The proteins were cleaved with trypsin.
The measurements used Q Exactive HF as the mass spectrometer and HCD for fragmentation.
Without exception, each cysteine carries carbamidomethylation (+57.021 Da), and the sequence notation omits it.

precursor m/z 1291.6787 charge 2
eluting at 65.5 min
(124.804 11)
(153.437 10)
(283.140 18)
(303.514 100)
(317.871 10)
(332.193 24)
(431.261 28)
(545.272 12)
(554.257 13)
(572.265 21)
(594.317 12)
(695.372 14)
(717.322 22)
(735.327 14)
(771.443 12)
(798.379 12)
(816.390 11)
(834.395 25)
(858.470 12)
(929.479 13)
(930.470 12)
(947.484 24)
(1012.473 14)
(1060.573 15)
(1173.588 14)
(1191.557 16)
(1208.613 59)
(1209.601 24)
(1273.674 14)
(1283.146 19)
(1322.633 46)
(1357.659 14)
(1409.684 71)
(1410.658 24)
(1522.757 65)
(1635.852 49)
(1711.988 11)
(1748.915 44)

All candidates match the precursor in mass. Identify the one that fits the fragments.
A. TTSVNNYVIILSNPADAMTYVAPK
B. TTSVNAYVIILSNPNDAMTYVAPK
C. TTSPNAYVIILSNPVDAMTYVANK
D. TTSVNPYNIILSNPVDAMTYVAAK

C - TTSPNAYVIILSNPVDAMTYVANK. Totals of matched b and y ions: 0 for A, 0 for B, 16 for C and 0 for D.

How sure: 90%
Labelled peaks:
internal PNA: 283.14
y3: 332.19
y4: 431.26
internal PNAYV: 545.27
b6-H2O: 554.26
b6: 572.27
y5: 594.32
y6: 695.37
b7-H2O: 717.32
b7: 735.33
b8-H2O: 816.39
b8: 834.40
b9-H2O: 929.48
b9-NH3: 930.47
b9: 947.48
y9: 1012.47
b10: 1060.57
y11-NH3: 1191.56
y11: 1208.61
prec-NH3(2+): 1283.15
y12: 1322.63
y13: 1409.68
y14: 1522.76
y15: 1635.85
y16: 1748.92